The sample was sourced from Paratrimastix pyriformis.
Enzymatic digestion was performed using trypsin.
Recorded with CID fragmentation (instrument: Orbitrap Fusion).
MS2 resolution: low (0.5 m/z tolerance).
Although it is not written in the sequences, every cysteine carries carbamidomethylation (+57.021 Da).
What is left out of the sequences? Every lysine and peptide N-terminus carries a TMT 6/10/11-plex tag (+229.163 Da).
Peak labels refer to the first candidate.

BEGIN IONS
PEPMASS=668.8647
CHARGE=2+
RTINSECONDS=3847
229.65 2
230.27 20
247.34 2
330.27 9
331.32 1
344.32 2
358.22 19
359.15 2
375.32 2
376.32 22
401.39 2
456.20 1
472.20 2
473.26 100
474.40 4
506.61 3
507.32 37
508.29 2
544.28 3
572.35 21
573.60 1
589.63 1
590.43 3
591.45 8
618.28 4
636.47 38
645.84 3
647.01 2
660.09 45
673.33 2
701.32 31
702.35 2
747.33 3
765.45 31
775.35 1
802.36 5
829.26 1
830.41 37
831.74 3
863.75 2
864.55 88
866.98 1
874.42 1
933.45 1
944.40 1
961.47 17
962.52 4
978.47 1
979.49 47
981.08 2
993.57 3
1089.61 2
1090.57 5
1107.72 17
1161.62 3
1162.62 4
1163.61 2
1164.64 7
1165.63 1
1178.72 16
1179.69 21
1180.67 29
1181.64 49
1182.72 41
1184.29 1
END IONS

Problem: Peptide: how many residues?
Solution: The peptide has 7 residues.

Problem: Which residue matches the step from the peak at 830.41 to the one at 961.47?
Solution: Observed difference: 131.06. Matching residue: methionine (M). Residue mass: 131.04.

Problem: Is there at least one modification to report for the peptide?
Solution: No, there is none to report.

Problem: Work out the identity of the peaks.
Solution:
330.27: a1+
358.22: b1+
359.15: b1+ isotope
376.32: y1+
456.20: b2-NH3+
473.26: b2+
474.40: b2+ isotope
507.32: y2+
508.29: y2+ isotope
544.28: a3+
572.35: b3+
618.28: y3-H2O+
636.47: y3+
660.09: p-H2O++
673.33: a4+
701.32: b4+
702.35: b4+ isotope
747.33: y4-H2O+
765.45: y4+
802.36: a5+
830.41: b5+
864.55: y5+
961.47: b6+
979.49: y6+

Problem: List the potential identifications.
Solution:
#1 QDVEEMK, 0.99